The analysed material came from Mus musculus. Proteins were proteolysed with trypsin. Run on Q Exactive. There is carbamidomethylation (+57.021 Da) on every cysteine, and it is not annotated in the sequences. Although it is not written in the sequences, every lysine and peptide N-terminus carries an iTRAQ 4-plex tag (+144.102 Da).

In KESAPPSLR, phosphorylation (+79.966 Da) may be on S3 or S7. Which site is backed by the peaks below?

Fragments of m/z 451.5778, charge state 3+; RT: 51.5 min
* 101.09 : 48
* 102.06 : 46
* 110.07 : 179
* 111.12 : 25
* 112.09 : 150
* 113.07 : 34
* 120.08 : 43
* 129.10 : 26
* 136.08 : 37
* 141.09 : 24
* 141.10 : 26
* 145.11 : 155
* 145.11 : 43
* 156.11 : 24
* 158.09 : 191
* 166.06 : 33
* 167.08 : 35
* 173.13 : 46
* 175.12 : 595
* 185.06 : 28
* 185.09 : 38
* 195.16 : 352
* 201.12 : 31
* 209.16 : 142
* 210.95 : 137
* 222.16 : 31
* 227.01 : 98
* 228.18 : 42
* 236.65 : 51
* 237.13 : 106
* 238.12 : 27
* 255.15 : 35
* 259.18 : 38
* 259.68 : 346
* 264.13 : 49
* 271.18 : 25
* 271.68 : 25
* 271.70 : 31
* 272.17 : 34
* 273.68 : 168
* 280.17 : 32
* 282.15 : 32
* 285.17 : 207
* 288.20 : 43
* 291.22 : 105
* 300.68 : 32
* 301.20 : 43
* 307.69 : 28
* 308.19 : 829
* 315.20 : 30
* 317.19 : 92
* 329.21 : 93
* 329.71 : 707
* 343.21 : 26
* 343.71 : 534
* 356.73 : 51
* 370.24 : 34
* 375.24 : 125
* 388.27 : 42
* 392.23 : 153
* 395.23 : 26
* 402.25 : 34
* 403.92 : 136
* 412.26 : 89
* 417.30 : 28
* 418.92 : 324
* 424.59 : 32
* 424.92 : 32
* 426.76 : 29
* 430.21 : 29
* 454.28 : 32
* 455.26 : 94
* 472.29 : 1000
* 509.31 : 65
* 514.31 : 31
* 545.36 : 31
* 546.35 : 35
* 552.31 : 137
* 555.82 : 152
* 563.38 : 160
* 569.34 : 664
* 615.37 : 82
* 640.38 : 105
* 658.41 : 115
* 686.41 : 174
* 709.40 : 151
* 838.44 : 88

Looking at y5++ at 285.17, y4 at 472.29 and y5 at 569.34, the match is with S3, not with S7. Answer: S3 (KES(+79.97)APPSLR).

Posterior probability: 99%
Ion assignments:
102.06 → imm(E)
112.09 → imm(R-NH3)
145.11 → cleaved tag
158.09 → y1-NH3
167.08 → int PS-H2O
173.13 → int SL-CO
175.12 → y1
185.09 → int PS
201.12 → int SL
209.16 → b1++
236.65 → y4++
264.13 → int PPS-H2O
271.18 → y2-NH3
273.68 → b2++
282.15 → int PPS
285.17 → y5++
288.20 → y2
308.19 → b3-H3PO4++
343.71 → b4-H3PO4++
375.24 → y3
392.23 → b5-H3PO4++
395.23 → int PPSL
417.30 → b1
418.92 → prec-H3PO4+++
454.28 → y4-H2O
455.26 → y4-NH3
472.29 → y4
546.35 → b2
552.31 → y5-NH3
569.34 → y5
615.37 → b3-H3PO4
640.38 → y6
686.41 → b4-H3PO4
709.40 → y7-H3PO4
838.44 → y8-H3PO4